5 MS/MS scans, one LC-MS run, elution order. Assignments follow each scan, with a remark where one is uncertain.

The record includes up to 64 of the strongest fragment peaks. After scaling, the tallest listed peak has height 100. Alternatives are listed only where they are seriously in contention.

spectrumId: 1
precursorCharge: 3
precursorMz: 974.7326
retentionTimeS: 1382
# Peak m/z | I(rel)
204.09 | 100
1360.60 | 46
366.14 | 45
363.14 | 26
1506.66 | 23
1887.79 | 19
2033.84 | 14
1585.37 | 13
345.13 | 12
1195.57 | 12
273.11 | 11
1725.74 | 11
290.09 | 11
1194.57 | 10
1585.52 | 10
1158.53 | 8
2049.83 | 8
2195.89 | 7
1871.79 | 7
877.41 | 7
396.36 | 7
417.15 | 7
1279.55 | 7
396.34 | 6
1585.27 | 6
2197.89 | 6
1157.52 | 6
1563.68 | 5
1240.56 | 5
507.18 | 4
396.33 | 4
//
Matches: no peptide assigned

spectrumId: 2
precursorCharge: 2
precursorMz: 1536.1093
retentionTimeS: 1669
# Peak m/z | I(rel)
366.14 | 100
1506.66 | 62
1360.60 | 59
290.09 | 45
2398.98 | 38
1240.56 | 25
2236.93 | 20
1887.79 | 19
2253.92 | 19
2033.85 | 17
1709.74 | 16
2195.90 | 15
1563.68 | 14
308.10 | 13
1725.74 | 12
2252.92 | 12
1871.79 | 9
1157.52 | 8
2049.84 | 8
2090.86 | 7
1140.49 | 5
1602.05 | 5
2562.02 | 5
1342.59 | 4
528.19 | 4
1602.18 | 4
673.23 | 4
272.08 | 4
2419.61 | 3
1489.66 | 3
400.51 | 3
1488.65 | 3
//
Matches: unknown

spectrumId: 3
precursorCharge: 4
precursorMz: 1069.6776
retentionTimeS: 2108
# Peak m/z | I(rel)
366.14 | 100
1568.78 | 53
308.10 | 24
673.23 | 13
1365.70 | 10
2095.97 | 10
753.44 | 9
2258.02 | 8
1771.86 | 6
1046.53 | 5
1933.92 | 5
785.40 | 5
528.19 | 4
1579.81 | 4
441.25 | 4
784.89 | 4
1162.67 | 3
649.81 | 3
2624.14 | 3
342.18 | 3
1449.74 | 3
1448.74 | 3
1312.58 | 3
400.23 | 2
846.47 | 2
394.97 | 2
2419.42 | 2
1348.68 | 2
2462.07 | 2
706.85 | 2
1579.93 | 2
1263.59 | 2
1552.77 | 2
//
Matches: unidentified

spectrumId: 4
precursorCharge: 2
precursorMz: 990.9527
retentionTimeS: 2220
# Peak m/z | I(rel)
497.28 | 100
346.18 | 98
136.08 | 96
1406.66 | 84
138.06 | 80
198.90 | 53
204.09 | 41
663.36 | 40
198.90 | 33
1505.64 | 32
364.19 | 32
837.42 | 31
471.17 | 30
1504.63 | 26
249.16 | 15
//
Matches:
1. ISYIPDEEVSSPS(ph)PPQR | high, 85%
2. something else | very low, 15%
Intensity explained: 72% | Protein: Insulin-like growth factor 2 mRNA-binding protein 2 (IGF2BP2, Q9Y6M1)
Peak annotations: imm(Y) at 136.08, b3-H2O at 346.18, b3 at 364.19, int PDEE at 471.17, y4 at 497.28, y6-H3PO4 at 663.36, y8-H3PO4 at 837.42, y13-H3PO4 at 1406.66, y13 at 1504.63, y13 isotope at 1505.64

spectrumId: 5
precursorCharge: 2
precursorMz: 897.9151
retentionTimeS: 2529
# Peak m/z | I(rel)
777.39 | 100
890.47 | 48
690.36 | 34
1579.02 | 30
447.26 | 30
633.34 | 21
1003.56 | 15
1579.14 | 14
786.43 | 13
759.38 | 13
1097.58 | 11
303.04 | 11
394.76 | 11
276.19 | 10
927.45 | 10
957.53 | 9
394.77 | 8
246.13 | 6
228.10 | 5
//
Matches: no reliable match

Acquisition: Sample source (organism): Homo sapiens. Sample conditions: strain: U2OS; material: cells; genotype: stable HA-RelA expression; treatment: etoposide; dose: 50 µM; time: 60 min; medium: DMEM with 10% FBS; extract: anti-HA RelA immunoprecipitation, TiO2 phosphopeptide enrichment. Protease: trypsin. MS/MS on Q Exactive HF, fragmentation by HCD.